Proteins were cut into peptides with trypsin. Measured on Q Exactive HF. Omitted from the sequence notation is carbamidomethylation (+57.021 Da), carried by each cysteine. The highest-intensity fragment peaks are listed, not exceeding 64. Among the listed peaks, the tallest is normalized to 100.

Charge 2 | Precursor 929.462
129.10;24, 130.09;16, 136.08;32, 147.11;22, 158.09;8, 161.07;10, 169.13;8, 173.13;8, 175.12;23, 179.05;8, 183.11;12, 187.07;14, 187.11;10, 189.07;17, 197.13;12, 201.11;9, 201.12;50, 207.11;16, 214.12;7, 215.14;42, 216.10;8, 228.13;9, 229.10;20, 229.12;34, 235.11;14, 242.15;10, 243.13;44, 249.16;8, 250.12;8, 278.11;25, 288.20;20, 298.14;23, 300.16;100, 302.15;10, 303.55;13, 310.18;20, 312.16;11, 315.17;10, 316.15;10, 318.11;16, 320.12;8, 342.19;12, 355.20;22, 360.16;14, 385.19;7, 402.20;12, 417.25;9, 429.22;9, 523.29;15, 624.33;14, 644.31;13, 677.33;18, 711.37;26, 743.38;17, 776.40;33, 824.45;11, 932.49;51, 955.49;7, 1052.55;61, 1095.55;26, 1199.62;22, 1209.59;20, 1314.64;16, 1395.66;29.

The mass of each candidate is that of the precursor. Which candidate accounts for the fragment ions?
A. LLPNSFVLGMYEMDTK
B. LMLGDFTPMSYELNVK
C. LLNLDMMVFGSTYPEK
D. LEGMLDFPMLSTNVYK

Choose D, LEGMLDFPMLSTNVYK. Matched b and y ions stand at 1 for A, 2 for B, 1 for C and 12 for D.

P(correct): 99%
Ion assignments: y_1 147.11, y_2 310.18, y_4 523.29, y_5 624.33, y_6 711.37, y_7 824.45, y_8 955.49, y_9 1052.55, y_10 1199.62, y_11 1314.64, b_2 243.13, b_3 300.16, y_1-H2O 129.10, y_1-NH3 130.09, a_2 215.14, internal GML 302.15, internal TNV 315.17, internal EGM 318.11, internal PML 342.19, internal MLD 360.16, internal STNV 402.20, internal PMLS 429.22, internal PMLSTN 644.31, immonium Y 136.08